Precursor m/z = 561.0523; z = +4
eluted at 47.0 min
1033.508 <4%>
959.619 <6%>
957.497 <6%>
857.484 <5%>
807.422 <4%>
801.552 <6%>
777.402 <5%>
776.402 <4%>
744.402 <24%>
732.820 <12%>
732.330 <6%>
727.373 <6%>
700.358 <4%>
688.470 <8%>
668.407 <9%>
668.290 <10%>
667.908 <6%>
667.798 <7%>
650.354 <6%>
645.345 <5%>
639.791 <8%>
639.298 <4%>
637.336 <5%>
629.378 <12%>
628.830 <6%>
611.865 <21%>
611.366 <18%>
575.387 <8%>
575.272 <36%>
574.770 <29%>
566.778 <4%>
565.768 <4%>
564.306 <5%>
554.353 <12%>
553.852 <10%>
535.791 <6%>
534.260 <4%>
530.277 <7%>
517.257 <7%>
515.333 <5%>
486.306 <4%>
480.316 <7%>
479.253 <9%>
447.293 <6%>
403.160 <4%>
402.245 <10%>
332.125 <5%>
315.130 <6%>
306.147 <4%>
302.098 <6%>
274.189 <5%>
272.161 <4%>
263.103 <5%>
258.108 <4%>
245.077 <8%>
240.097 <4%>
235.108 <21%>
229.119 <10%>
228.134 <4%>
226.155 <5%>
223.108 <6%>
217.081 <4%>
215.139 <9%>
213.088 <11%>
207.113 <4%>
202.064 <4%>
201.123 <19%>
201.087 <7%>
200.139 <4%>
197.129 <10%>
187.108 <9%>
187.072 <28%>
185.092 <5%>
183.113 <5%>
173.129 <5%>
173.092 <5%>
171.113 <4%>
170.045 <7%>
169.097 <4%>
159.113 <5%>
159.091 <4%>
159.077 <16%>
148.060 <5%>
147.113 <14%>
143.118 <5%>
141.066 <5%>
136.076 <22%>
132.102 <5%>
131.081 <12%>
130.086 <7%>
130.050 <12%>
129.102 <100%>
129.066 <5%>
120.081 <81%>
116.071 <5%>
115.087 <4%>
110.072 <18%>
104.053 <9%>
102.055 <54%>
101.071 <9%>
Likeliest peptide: KKQADSVAELGEQIDNLQRV [high]
Modifications: none | Calculated mass: 2240.1761 Da | Intensity explained: 25% | Cleavages seen: 11 of 19 | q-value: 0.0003 | Stretches of unproven order: Q3-E9, R19-V20
Peak labels: b2^2+ at 129.102, E immonium at 102.055, y6 at 744.402, y5 at 629.378, y3 at 402.245, Q immonium at 101.071, b9^2+ at 479.253, y6-NH3 at 727.373, b12^2+ at 628.830, b9 at 957.497, b10^2+ at 535.791, y4 at 515.333, y2 at 274.189, b11^2+ at 564.306, y7 at 857.484

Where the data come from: Source organism: Siniperca chuatsi. Conditions of this sample: material: fermented fish (Chouguiyu); treatment: spontaneous fermentation; time: 8 days fermentation; extract: peptide extract (0.01 M HCl, ethanol deproteinised). Was there a digestion step? No, the peptides were measured without protease treatment. Measured on Q Exactive HF (HCD).